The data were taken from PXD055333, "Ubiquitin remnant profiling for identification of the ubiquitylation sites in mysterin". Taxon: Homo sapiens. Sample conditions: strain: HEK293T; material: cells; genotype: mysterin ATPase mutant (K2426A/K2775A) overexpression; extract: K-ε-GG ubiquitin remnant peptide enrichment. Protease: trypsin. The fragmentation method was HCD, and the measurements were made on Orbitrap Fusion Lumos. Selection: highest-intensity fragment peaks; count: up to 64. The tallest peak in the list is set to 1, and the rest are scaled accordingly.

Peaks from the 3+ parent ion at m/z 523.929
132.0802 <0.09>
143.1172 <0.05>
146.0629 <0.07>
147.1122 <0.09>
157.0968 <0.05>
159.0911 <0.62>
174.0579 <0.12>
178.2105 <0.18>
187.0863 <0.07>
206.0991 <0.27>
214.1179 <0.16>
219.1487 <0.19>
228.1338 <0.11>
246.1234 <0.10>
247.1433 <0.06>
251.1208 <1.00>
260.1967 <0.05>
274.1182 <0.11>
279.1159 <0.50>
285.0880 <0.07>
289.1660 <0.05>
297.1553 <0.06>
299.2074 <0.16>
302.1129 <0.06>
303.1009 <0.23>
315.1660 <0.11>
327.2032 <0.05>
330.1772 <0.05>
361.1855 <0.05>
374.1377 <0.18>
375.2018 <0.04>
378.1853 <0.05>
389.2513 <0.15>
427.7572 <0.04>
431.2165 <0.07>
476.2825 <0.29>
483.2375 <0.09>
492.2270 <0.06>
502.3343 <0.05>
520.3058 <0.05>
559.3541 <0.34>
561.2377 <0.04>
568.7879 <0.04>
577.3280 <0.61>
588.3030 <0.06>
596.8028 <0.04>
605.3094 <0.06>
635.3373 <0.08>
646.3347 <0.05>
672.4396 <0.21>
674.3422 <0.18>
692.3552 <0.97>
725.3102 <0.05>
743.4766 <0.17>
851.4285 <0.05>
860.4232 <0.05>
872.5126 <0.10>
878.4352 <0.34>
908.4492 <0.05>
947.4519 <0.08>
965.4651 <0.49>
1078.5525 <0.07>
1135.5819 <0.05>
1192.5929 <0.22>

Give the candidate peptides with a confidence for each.
MFVGGLSWDTSK[GG]K (98%)

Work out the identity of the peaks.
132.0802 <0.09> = ?
143.1172 <0.05> = ?
146.0629 <0.07> = ?
147.1122 <0.09> = y1
157.0968 <0.05> = int. VG
159.0911 <0.62> = imm. W
174.0579 <0.12> = ?
178.2105 <0.18> = ?
187.0863 <0.07> = ?
206.0991 <0.27> = ?
214.1179 <0.16> = int. VGG
219.1487 <0.19> = int. FV-CO
228.1338 <0.11> = int. GGL
246.1234 <0.10> = int. SW-CO
247.1433 <0.06> = int. FV
251.1208 <1.00> = a2
260.1967 <0.05> = ?
274.1182 <0.11> = int. SW
279.1159 <0.50> = b2
285.0880 <0.07> = ?
289.1660 <0.05> = y4²⁺
297.1553 <0.06> = ?
299.2074 <0.16> = ?
302.1129 <0.06> = int. WD
303.1009 <0.23> = ?
315.1660 <0.11> = int. GGLS
327.2032 <0.05> = int. VGGL
330.1772 <0.05> = int. SK[GG]
361.1855 <0.05> = int. FVGG
374.1377 <0.18> = ?
375.2018 <0.04> = ?
378.1853 <0.05> = b3
389.2513 <0.15> = y2
427.7572 <0.04> = ?
431.2165 <0.07> = y6-NH3²⁺
476.2825 <0.29> = y3
483.2375 <0.09> = y7²⁺
492.2270 <0.06> = b5
502.3343 <0.05> = ?
520.3058 <0.05> = ?
559.3541 <0.34> = ?
561.2377 <0.04> = ?
568.7879 <0.04> = ?
577.3280 <0.61> = y4
588.3030 <0.06> = ?
596.8028 <0.04> = y10²⁺
605.3094 <0.06> = b6
635.3373 <0.08> = ?
646.3347 <0.05> = y11²⁺
672.4396 <0.21> = ?
674.3422 <0.18> = b7-H2O
692.3552 <0.97> = b7
725.3102 <0.05> = ?
743.4766 <0.17> = ?
851.4285 <0.05> = ?
860.4232 <0.05> = b8-H2O
872.5126 <0.10> = ?
878.4352 <0.34> = b8
908.4492 <0.05> = ?
947.4519 <0.08> = y7-H2O
965.4651 <0.49> = y7
1078.5525 <0.07> = y8
1135.5819 <0.05> = y9
1192.5929 <0.22> = y10

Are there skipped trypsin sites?
There are none.

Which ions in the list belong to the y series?
y1, y2, y3, y4, y7, y8, y9, y10 and y11.